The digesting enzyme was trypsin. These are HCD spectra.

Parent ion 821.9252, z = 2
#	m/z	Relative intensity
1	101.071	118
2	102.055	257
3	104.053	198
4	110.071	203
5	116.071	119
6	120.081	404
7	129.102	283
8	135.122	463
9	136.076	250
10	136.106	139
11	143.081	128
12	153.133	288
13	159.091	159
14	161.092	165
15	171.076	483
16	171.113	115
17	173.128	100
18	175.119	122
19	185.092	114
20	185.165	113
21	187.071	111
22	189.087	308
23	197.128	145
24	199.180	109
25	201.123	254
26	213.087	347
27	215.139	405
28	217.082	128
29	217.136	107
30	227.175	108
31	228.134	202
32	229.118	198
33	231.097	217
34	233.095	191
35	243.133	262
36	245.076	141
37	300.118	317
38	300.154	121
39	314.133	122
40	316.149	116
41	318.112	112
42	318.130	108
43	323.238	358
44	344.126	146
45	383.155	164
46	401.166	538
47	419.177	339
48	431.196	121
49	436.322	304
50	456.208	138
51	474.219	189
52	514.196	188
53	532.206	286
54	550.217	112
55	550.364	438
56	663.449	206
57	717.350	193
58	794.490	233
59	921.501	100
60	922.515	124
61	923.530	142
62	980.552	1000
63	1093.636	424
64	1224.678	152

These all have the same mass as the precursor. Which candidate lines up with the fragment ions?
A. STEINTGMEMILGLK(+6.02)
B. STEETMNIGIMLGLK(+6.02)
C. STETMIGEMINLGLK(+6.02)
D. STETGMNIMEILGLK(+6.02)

C, STETMIGEMINLGLK(+6.02).

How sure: 0.99
Peak labels:
102.055	immonium E
104.053	immonium M
135.122	y1-H2O
136.106	y1-NH3
153.133	y1
161.092	a2
171.076	b2-H2O
171.113	IG internal
187.071	GE internal
189.087	b2
213.087	TE-H2O internal
228.134	IN internal
231.097	TE internal
233.095	TM internal
300.118	b3-H2O
300.154	IGE internal
318.112	GEM internal
318.130	b3
323.238	y3
401.166	b4-H2O
419.177	b4
431.196	MIGE internal
436.322	y4
532.206	b5-H2O
550.217	b5
550.364	y5
663.449	y6
794.490	y7
923.530	y8
980.552	y9
1093.636	y10
1224.678	y11